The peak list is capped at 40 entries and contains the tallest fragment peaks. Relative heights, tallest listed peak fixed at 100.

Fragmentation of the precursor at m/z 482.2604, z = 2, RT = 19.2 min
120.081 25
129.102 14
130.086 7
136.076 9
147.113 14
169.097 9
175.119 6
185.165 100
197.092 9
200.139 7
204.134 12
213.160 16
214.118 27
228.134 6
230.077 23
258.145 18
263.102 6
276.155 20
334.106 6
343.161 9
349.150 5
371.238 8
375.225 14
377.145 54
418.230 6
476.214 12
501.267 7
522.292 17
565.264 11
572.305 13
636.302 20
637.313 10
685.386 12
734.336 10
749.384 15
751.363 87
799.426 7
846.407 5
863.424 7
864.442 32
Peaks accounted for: F immonium = 120.081, y1-H2O = 129.102, y1-NH3 = 130.086, y1 = 147.113, a2 = 185.165, internal IN-CO = 200.139, b2 = 213.160, internal IN = 228.134, internal ND = 230.077, y2-H2O = 258.145, internal DF = 263.102, y2 = 276.155, internal IND = 343.161, y3 = 375.225, internal NDF = 377.145, internal NDFV = 476.214, y4 = 522.292, y5 = 637.313, y6-NH3 = 734.336, y6 = 751.363, y7 = 864.442
Likeliest peptide: VINDFVEK
Estimated probability: 0.99
Mods: none
Elemental formula: C44H70N10O14
Measured neutral mass: 962.506 Da
Probable second peptide in the scan: VNLAM[Oxidation]DVGK (2+, m/z 481.75): y2 = 204.134, b2 = 214.118, y4 = 418.230, y5 = 565.264, y6 = 636.302, y7 = 749.384, y8 = 863.424

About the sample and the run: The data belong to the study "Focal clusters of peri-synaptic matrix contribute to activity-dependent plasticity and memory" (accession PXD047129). Sample species: Mus musculus. The study asks whether activity-dependent remodelling of peri-synaptic extracellular matrix carrying CS56 chondroitin sulfate glycoepitopes contributes to synaptic plasticity and memory in mice. CS56 co-immunoprecipitation from synaptosomal and light membrane fractions was analysed by in-gel digestion and LC-MS/MS to identify CS56-carrying or CS56-binding synaptic proteins. Digestion protease: trypsin. The experiment used Q Exactive HF as its mass spectrometer.